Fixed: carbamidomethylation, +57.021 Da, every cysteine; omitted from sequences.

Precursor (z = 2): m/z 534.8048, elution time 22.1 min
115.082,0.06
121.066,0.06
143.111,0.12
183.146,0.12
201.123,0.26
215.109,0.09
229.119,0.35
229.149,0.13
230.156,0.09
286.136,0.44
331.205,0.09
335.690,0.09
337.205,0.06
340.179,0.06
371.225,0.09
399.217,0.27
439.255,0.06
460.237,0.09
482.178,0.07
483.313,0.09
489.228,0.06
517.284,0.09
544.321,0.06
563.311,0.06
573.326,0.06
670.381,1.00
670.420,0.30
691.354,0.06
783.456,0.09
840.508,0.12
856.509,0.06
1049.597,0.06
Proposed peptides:
1. DLGIPLEVGR: 50%
2. DLGIPIEVGR: 50%
Precursor neutral mass: 1067.595 Da
Matched peaks for the first candidate: y3 (331.205) | y5 (573.326) | y6 (670.381) | y6(2+) (335.690) | y7 (783.456) | y8 (840.508) | b2 (229.119) | b3 (286.136) | b4 (399.217) | y2-17 (215.109) | a2 (201.123) | a4 (371.225)

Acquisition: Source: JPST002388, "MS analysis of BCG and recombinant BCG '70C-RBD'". The study checks expression of a recombinant fusion protein (MPB70 C-terminal region with the SARS-CoV-2 spike receptor-binding domain) in Mycobacterium bovis BCG. Culture filtrate and cell lysate of parental BCG and recombinant BCG 70C-RBD were separated by SDS-PAGE, and bands near 40 and 60 kDa were analysed by LC-MS/MS. Sample conditions: organism: Mycobacterium bovis BCG; medium: Sauton medium; extract: SDS-PAGE gel band, in-gel trypsin digest. Peptides were generated by digestion with trypsin. Acquisition instrument: TripleTOF 5600.